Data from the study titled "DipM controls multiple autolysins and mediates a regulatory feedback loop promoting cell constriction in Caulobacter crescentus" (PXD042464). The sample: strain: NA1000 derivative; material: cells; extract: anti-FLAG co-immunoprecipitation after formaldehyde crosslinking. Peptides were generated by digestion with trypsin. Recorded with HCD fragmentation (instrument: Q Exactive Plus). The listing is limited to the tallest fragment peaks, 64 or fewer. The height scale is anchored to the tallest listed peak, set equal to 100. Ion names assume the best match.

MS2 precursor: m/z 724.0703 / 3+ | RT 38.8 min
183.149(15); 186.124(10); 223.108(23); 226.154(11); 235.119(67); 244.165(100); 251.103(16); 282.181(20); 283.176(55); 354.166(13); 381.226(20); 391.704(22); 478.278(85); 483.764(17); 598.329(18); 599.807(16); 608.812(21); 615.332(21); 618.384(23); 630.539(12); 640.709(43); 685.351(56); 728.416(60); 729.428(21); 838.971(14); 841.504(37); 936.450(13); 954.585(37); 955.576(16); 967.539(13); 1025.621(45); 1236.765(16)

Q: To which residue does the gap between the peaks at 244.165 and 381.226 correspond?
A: They sit 137.061 apart, and that matches histidine (H) (residue mass 137.059).

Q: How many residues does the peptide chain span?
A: Peptide length = 20 residues.

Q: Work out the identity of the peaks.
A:
y2 +PK	244.165
y3 +H	381.226
y4 +P	478.278
y5 +H	615.332
y6 +L	728.416
y7 +I	841.504
y8 +L	954.585
y9 +A	1025.621
y11++ +PI	618.384
y18+++	640.709
b2 +YS	251.103
b12++	608.812
y2-H2O	226.154
b12-H2O++	599.807
a2	223.108
internal-GK	186.124
internal-HP	235.119
internal-API	282.181
internal-PGK	283.176

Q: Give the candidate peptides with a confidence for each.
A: YSPGKTETAPIALILHPHPK
How sure: confident